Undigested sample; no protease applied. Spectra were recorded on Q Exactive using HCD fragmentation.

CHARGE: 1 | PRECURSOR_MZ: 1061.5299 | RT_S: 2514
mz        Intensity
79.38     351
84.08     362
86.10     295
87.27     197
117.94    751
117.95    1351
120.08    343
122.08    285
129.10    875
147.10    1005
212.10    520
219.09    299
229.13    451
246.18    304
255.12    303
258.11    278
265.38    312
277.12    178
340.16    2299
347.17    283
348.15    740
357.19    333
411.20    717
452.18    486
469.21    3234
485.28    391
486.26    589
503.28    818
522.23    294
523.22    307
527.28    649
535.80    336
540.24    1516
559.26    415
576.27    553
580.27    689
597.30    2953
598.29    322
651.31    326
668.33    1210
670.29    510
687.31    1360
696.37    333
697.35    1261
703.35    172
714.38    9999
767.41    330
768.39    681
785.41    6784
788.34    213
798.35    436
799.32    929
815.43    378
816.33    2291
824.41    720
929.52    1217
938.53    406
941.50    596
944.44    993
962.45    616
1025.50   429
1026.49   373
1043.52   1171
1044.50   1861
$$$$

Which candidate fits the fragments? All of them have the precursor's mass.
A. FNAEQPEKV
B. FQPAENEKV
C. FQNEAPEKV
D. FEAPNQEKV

D, namely FEAPNQEKV. The counts of b and y ions that match are 3 for A, 3 for B, 3 for C and 9 for D.

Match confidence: firm
Annotated peaks: 84.08 immonium K-NH3, 120.08 immonium F, 212.10 internal-PN, 246.18 y2, 258.11 internal-QE, 277.12 b2, 340.16 internal-PNQ, 348.15 b3, 411.20 internal-APNQ, 469.21 internal-PNQE, 485.28 y4-H2O, 486.26 y4-NH3, 503.28 y4, 559.26 b5, 597.30 internal-PNQEK, 670.29 b6-NH3, 687.31 b6, 696.37 y6-H2O, 697.35 y6-NH3, 714.38 y6, 767.41 y7-H2O, 768.39 y7-NH3, 785.41 y7, 798.35 b7-H2O, 799.32 b7-NH3, 944.44 b8, 1043.52 prec-H2O, 1044.50 prec-NH3